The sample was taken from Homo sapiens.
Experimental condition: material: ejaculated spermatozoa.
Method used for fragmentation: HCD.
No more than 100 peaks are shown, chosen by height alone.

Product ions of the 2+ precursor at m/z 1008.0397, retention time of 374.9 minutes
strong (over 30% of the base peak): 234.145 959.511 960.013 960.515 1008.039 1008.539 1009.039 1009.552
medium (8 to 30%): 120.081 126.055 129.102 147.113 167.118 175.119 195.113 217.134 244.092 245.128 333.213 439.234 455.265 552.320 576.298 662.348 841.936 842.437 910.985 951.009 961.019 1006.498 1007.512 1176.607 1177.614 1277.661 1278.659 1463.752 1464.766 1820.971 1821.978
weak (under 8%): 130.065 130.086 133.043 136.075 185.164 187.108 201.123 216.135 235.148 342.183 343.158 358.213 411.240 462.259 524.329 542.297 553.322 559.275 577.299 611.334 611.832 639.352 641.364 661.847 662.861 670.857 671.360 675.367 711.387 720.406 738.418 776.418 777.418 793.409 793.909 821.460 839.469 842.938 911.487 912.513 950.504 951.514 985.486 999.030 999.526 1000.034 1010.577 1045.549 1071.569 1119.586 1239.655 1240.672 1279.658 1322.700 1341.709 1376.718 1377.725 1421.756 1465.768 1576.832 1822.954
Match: PPPFLSVTGLTETVNEVSK
Match confidence: 99%
Monoisotopic mass: 2014.0623 Da
Precursor mass error: +1.3 ppm
Bonds covered: 15 of 18
From protein: T-complex protein 11 homolog (TCP11, Q8WWU5)
Position in protein: 39-57
Protein's organism: Homo sapiens
Precursor neutral mass: 2014.065 Da
Matched peaks: 147.113 y1, 234.145 y2, 333.213 y3, 462.259 y4, 576.298 y5, 675.367 y6, 776.418 y7, 1119.586 y10, 1176.607 y11, 1277.661 y12, 1376.718 y13, 1463.752 y14, 1576.832 y15, 1820.971 y17, 910.985 y17^2, 959.511 y18^2, 195.113 b2, 439.234 b4, 552.320 b5, 639.352 b6, 738.418 b7, 839.469 b8, 1239.655 b12, 129.102 y1-H2O, 130.086 y1-NH3, 216.135 y2-H2O, 559.275 y5-NH3, 950.504 y18-H2O^2, 951.009 y18-NH3^2, 720.406 b7-H2O, 821.460 b8-H2O, 1322.700 b13-H2O, 1421.756 b14-H2O, 167.118 a2, 411.240 a4, 999.030 prec-H2O^2, 1008.039 prec^2, 187.108 internal SV, 201.123 internal LS, 217.134 internal PF-CO, 244.092 internal NE, 245.128 internal PF, 342.183 internal PPF, 343.158 internal VNE, 358.213 internal PFL, 455.265 internal PPFL, 542.297 internal PPFLS, 641.364 internal PPFLSV, 120.081 F immonium, 235.148 y2 M+1, 553.322 b5 M+1, 577.299 y5 M+1, 777.418 y7 M+1, 911.487 y17^2 M+1, 951.514 y18-NH3^2 M+1, 960.013 y18^2 M+1, 960.515 y18^2 M+2, 961.019 y18^2 M+3, 999.526 prec-H2O^2 M+1, 1000.034 prec-H2O^2 M+2, 1008.539 prec^2 M+1, 1009.039 prec^2 M+2, 1177.614 y11 M+1, 1278.659 y12 M+1, 1279.658 y12 M+2, 1377.725 y13 M+1, 1464.766 y14 M+1, 1465.768 y14 M+2, 1821.978 y17 M+1